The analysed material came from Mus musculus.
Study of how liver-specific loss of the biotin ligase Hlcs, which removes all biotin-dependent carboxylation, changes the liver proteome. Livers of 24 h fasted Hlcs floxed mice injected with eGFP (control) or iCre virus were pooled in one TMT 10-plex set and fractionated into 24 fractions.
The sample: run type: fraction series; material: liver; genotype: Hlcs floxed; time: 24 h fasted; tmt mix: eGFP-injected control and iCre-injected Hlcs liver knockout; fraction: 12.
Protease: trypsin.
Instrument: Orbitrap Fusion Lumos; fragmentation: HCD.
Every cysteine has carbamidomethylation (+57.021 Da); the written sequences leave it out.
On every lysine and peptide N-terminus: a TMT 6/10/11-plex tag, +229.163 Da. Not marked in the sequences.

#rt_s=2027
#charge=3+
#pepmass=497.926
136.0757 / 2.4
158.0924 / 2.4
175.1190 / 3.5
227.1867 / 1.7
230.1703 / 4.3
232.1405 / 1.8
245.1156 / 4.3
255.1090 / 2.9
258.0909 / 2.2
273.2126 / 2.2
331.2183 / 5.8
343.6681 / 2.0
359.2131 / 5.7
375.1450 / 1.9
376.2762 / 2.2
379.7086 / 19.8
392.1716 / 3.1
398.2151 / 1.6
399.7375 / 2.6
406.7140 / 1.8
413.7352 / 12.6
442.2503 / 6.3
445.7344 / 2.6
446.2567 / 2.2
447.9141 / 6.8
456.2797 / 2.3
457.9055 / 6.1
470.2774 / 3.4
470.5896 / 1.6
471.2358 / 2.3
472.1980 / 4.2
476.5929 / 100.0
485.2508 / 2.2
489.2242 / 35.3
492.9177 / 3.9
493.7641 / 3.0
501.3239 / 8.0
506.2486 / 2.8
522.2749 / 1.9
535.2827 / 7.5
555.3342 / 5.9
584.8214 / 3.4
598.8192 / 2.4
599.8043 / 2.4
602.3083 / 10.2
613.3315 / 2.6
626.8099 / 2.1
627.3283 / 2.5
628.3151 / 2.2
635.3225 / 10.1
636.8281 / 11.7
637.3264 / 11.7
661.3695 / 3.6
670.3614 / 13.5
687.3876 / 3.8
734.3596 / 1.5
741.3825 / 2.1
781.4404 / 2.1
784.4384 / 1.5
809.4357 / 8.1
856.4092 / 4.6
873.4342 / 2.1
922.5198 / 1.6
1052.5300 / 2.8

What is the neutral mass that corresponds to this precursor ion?
1490.756 Da, from (m/z − 1.00728) × 3.

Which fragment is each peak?
476.5929 is precursor-CH4SO³⁺ | 489.2242 is y4 | 379.7086 is y6²⁺ | 670.3614 is b4-CH4SO | 602.3083 is y5 | 442.2503 is b2-CH4SO | 555.3342 is b3-CH4SO | 331.2183 is a1 | 359.2131 is b1 | 856.4092 is y7-NH3 | 245.1156 is y4²⁺ | 230.1703 is tag ion | 472.1980 is y4-NH3 | 175.1190 is y1 | 392.1716 is y3 | 493.7641 is y8²⁺ | 506.2486 is b2 | 445.7344 is b5²⁺ | 158.0924 is y1-NH3 | 485.2508 is y8-NH3²⁺ | 741.3825 is y6-NH3 | 873.4342 is y7 | 375.1450 is y3-NH3 | 232.1405 is y2 | 734.3596 is b4

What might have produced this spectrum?
EM[Oxidation]IDRIPCGR - 99%

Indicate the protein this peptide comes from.
2,4-dienoyl-CoA reductase [(3E)-enoyl-CoA-producing], mitochondrial (Decr1, Q9CQ62), residues 261 to 270.

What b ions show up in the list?
b1, b2, b4 and b5.

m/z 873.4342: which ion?
m/z 873.4342 represents y7, namely the last 7 residues (DRIPCGR), charge 1+.

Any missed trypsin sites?
1 found, after R5.